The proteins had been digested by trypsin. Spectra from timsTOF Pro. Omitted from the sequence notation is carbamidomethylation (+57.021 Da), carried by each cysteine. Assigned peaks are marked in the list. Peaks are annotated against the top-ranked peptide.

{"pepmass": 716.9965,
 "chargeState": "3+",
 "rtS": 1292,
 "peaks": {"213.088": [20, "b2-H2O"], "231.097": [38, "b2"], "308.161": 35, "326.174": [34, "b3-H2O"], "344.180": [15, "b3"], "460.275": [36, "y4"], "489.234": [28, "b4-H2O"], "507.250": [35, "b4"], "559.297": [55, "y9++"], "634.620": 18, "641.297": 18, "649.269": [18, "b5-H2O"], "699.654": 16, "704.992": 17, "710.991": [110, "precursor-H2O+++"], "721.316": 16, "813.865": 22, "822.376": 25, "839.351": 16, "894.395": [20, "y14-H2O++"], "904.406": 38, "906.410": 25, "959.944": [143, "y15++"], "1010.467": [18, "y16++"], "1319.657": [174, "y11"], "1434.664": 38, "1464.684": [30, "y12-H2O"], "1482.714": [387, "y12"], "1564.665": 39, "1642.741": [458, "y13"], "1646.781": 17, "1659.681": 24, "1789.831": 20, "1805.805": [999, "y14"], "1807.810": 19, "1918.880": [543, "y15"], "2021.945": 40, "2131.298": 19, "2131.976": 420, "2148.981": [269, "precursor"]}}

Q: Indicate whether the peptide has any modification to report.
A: No reportable modification.

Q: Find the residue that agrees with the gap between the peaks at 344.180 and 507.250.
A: The gap is 163.070, which matches tyrosine (Y), residue mass 163.063.

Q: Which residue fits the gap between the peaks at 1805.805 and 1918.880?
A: They sit 113.075 apart, and that matches leucine or isoleucine (L/I) (residue mass 113.084).

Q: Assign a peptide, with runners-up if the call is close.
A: ETIYCYSDEERKDAIEK (almost certain, 99%)

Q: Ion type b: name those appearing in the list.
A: b2, b3 and b4.